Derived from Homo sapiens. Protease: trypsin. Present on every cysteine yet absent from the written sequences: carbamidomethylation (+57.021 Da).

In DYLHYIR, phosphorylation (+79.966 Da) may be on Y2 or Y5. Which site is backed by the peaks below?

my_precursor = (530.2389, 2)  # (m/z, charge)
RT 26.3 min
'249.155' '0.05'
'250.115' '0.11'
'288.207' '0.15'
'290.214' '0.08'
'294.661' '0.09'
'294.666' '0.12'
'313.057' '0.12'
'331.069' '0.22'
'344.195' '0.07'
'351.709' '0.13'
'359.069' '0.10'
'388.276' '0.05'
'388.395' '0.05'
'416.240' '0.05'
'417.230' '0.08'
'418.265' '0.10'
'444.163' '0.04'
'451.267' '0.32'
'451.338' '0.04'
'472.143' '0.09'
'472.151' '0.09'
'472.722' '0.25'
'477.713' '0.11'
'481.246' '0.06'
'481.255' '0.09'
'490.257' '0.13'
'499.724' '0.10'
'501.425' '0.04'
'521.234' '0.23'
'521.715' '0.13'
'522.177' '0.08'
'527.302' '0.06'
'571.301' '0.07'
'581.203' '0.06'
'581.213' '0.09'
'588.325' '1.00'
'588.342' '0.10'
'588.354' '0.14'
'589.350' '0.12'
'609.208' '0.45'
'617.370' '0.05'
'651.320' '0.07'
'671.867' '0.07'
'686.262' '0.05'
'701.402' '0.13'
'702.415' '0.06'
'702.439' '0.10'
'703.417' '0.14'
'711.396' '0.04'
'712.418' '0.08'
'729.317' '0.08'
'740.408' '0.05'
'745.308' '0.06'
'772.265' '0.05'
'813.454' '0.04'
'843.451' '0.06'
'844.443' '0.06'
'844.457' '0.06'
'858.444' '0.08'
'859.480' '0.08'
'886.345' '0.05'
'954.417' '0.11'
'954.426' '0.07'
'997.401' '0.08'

Y2 fits y3 at 451.267, y4 at 588.325 and b4 at 609.208; the alternative, Y5, fails to. The modified residue is Y2: DY[Phospho]LHYIR.

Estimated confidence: 0.99
Ion assignments: {"y2": 288.207, "y4^2": 294.666, "a2": 331.069, "b2": 359.069, "y3": 451.267, "b3": 472.151, "y6^2": 472.722, "precursor-H3PO4^2": 481.246, "precursor-H2O^2": 521.234, "precursor-NH3^2": 521.715, "y4-NH3": 571.301, "a4": 581.213, "y4": 588.325, "b4": 609.208, "y5": 701.402, "b5": 772.265}